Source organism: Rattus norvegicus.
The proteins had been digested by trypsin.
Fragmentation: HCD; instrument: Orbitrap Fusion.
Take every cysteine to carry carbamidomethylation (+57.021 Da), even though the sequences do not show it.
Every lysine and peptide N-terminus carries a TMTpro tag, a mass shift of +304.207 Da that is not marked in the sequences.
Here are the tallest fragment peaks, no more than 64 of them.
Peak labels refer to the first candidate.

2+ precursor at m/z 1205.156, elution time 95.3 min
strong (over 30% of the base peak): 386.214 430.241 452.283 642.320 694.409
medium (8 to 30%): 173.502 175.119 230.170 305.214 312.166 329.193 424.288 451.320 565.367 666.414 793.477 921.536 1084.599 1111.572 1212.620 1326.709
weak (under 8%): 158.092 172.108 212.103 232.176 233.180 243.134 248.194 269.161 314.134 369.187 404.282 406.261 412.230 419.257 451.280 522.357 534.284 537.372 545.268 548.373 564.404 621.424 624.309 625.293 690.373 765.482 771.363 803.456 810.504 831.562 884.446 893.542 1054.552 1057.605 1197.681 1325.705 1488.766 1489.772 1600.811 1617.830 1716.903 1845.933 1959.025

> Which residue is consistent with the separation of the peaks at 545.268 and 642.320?
Peak-to-peak difference 97.052; matches proline (P), residue mass 97.053.

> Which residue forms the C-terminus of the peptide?
R = arginine.

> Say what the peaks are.
175.119 (y1) | 329.193 (y3) | 430.241 (y4) | 545.268 (y5) | 642.320 (y6) | 771.363 (y7) | 884.446 (y8) | 1054.552 (y10) | 1111.572 (y11) | 1212.620 (y12) | 1325.705 (y13) | 1488.766 (y14) | 452.283 (b1) | 565.367 (b2) | 694.409 (b3) | 793.477 (b4) | 921.536 (b5) | 1084.599 (b6) | 1197.681 (b7) | 158.092 (y1-NH3) | 312.166 (y3-NH3) | 412.230 (y4-H2O) | 624.309 (y6-H2O) | 625.293 (y6-NH3) | 424.288 (a1) | 537.372 (a2) | 666.414 (a3) | 765.482 (a4) | 893.542 (a5) | 243.134 (int. LE) | 314.134 (int. PDT) | 305.214 (tag ion) | 1489.772 (y14 isotope)

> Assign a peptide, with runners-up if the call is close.
FLEVQYLTGGLIEPDTPGR
Match probability: 99%
Other contenders: nothing close